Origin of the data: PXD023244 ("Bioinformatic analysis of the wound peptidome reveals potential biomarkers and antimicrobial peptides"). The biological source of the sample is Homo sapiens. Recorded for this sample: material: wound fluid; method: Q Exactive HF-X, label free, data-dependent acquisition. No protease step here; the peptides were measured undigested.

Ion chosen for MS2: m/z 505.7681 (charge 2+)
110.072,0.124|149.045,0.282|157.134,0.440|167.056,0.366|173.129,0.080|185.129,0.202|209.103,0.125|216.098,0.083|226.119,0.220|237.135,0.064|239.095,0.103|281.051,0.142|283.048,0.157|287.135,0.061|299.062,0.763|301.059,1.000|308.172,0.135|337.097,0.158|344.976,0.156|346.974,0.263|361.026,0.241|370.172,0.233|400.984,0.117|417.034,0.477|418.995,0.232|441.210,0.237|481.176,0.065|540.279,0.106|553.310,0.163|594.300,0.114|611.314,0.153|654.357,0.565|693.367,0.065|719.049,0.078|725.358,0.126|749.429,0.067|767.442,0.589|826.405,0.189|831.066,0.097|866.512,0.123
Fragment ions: [(370.172, "y3"), (441.210, "y4"), (540.279, "y5"), (611.314, "y6"), (725.358, "y7"), (826.405, "y8"), (185.129, "b2"), (157.134, "a2"), (287.135, "internal TNA"), (308.172, "internal VAH"), (110.072, "H immonium")]
Candidate peptides:
1) ALTNAVAHVD: 99%
Modified residues: none
Calculated monoisotopic mass: 1009.5193 Da
Mass error: +2.4 ppm
Backbone bonds with an ion: 6 of 9
Protein's organism: Homo sapiens